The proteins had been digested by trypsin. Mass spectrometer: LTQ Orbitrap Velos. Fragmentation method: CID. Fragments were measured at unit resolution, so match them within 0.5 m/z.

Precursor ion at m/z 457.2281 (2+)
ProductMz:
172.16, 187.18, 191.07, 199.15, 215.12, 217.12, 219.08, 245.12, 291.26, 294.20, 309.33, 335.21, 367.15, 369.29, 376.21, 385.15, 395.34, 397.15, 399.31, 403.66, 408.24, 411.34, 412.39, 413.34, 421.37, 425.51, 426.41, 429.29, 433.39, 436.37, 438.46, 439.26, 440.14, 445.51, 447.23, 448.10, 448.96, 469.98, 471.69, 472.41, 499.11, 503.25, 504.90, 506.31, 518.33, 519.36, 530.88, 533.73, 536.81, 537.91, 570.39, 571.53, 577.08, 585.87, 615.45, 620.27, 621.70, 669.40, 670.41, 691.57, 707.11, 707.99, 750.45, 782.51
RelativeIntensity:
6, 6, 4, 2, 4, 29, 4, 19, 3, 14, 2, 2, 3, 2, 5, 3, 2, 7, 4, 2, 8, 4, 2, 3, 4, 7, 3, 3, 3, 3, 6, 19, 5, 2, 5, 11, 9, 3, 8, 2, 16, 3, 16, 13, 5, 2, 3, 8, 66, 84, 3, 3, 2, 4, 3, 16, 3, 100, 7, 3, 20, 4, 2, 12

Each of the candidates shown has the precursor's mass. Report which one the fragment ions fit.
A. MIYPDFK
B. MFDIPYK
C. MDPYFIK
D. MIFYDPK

Answer: A (MIYPDFK). The counts of b and y ions that match are 9 for A, 1 for B, 2 for C and 5 for D.

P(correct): 95%
Assignments: 669.40 is y5, 217.12 is a2, 245.12 is b2, 620.27 is b5, 294.20 is y2, 506.31 is y4, 782.51 is y6, 448.10 is parent-H2O(2+), 408.24 is b3, 670.41 is y5+i